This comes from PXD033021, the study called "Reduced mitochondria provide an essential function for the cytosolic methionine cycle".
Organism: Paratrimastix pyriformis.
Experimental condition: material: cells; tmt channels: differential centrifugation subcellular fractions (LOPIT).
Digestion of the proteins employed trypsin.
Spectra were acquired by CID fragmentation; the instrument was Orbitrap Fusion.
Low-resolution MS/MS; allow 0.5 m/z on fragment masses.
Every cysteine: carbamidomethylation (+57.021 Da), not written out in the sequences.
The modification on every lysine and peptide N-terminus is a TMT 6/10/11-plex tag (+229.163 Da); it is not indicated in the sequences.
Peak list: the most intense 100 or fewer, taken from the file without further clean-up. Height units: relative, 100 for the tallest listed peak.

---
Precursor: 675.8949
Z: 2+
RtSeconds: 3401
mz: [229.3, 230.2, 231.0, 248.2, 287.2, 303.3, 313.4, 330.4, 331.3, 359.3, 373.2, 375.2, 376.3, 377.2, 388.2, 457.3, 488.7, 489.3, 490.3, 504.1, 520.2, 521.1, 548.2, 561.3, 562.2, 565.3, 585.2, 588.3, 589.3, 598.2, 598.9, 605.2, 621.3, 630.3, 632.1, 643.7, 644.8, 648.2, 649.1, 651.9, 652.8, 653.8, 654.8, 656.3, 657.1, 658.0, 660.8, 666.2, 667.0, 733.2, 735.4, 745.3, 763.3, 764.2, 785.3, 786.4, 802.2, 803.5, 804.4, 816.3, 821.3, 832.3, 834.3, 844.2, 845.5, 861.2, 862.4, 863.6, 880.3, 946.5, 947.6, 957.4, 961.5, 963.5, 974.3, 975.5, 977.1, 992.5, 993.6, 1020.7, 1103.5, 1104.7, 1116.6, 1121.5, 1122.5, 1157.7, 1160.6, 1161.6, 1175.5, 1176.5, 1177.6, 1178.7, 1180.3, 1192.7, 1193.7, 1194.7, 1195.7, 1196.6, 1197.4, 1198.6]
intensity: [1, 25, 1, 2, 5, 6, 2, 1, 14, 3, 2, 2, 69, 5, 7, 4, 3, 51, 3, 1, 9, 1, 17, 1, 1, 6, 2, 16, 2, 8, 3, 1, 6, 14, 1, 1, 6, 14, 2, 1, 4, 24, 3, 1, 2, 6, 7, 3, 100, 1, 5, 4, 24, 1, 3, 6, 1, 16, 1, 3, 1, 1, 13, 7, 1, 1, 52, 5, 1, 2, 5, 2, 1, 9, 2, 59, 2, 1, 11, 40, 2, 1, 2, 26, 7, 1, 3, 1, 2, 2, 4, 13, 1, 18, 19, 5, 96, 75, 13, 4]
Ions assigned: prec-H2O(2+) at 667.0, y1 at 376.3, b7 at 975.5, b6 at 862.4, y2 at 489.3, y7 at 1020.7, b5 at 763.3, b3 at 548.2, y3 at 588.3, y5 at 803.5, b1 at 331.3, a6 at 834.3, a3 at 520.2, y6 at 963.5, b6-H2O at 844.2, b2 at 388.2, a1 at 303.3, y5-NH3 at 786.4, y1+i at 377.2, a5 at 735.4, b5-H2O at 745.3, y5-H2O at 785.3, y2+i at 490.3, y1-NH3 at 359.3, y3+i at 589.3, b5+i at 764.2, y5+i at 804.4
Proposed peptide: TGCQSVIK, 99%
Mods: only the fixed ones
Calculated mass: 1349.7743 Da
Neutral mass: 1349.775 Da